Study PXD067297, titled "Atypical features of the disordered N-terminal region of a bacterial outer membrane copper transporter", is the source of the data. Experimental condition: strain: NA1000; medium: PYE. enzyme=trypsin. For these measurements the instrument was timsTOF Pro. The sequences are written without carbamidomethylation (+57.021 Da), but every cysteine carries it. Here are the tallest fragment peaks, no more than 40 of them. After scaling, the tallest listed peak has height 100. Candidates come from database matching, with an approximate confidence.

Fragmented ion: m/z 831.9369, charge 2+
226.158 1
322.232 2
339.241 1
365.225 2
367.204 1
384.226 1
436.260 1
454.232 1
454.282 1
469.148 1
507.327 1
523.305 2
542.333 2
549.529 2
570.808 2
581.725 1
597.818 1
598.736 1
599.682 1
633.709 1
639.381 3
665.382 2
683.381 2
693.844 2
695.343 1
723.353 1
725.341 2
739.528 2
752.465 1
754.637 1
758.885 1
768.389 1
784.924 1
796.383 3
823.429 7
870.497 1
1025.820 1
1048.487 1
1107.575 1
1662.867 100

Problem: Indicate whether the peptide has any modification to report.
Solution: No, there is none to report.

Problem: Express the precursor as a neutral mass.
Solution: By the relation M = (m/z − 1.00728) × 2, M is 1661.859 Da.

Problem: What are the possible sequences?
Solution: PKLNSVIDASSDAFAK
Confidence in the match: 99%

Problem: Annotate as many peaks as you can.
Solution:
* 365.23 = y(3)
* 436.26 = y(4)
* 725.34 = y(7)
* 796.38 = y(8)
* 226.16 = b(2)
* 339.24 = b(3)
* 639.38 = b(6)
* 752.47 = b(7)
* 723.35 = b(14)(2+)
* 758.89 = b(15)(2+)
* 823.43 = precursor-17(2+)
* 1662.87 = precursor

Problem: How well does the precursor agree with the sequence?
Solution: The expected m/z is 831.9385, making the error -1.9 ppm.

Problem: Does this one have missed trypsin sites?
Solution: 1 found, after K2.